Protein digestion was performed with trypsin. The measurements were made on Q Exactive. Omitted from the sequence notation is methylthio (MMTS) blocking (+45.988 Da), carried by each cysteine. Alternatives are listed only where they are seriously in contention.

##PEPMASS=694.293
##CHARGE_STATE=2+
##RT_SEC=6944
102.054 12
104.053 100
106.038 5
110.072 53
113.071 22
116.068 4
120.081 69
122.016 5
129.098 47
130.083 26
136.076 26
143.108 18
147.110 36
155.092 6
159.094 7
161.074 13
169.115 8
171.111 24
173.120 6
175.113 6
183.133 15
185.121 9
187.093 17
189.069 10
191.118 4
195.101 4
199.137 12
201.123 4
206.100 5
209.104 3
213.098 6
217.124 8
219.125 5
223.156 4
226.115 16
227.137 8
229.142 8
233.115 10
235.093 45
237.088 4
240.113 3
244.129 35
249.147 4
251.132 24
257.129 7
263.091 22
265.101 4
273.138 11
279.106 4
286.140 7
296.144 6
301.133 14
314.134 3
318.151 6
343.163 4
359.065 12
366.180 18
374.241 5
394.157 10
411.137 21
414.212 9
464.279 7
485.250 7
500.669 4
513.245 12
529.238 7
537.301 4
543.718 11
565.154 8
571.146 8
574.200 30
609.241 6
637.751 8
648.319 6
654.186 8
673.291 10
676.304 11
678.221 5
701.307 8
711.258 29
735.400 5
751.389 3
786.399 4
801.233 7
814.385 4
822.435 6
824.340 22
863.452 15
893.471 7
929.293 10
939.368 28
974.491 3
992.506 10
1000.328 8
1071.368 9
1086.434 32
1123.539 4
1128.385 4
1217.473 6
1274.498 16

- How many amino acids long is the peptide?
  Peptide length = 11 residues.

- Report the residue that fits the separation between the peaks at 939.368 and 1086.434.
  That is a gap of 147.066, so it matches phenylalanine (F) (residue mass 147.068).

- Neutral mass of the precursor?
  1386.571 Da, where the mass equals 2 times (m/z − 1.00728).

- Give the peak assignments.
  411.14 y3, 574.20 y4, 711.26 y5, 824.34 y6, 939.37 y7, 1086.43 y8, 543.72 y8 2+, 1217.47 y9, 609.24 y9 2+, 1274.50 y10, 637.75 y10 2+, 171.11 b2, 814.39 b7, 244.13 y2-H2O, 786.40 a7, 414.21 int. LHY, 513.25 int. FDLH, 529.24 int. DLHY, 565.15 int. HYCD, 104.05 imm M, 110.07 imm H, 120.08 imm F, 136.08 imm Y

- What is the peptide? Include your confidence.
  1. LGMFDLHYCDK | 99%

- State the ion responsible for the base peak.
  The peak at m/z 104.053 belongs to imm M, i.e. the immonium ion of methionine.

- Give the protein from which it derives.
  Alpha-1-antiproteinase (SERPINA1, P34955, Bos taurus), residues 246 to 256.

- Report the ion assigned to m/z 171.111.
  It is b2 at m/z 171.111: the first 2 residues (LG), charge 1+.